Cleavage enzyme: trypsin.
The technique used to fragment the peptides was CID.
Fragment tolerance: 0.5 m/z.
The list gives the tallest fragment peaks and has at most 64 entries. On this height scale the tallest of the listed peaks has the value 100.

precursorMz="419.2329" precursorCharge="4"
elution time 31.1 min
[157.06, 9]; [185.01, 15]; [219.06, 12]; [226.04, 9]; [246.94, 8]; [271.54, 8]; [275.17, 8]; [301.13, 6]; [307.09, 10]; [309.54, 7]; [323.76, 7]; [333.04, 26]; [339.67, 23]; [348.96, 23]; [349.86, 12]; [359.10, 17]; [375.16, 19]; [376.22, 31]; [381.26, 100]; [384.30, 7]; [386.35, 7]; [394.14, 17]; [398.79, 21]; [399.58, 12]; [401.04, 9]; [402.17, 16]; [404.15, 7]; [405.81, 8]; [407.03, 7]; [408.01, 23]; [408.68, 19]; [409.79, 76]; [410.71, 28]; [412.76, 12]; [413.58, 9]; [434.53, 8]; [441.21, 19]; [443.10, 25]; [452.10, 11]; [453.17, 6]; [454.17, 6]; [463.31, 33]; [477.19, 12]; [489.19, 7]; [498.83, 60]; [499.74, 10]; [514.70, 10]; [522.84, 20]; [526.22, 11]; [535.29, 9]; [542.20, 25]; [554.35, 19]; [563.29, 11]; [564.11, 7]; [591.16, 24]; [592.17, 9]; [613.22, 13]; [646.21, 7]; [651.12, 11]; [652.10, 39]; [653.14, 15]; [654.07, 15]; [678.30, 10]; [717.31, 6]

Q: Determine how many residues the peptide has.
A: It has 15 residues.

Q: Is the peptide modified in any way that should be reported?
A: No, there is none to report.

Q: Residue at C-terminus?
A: That is lysine (K).

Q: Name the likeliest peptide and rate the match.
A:
#1 KPEPPEAEVPEVPKK (confident)

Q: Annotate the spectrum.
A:
226.04,b2
339.67,b6^2
375.16,b7^2
376.22,y10^3
398.79,y7^2
452.10,b4
463.31,y8^2
489.19,b9^2
498.83,y9^2
563.29,y10^2
652.10,b12^2
678.30,b6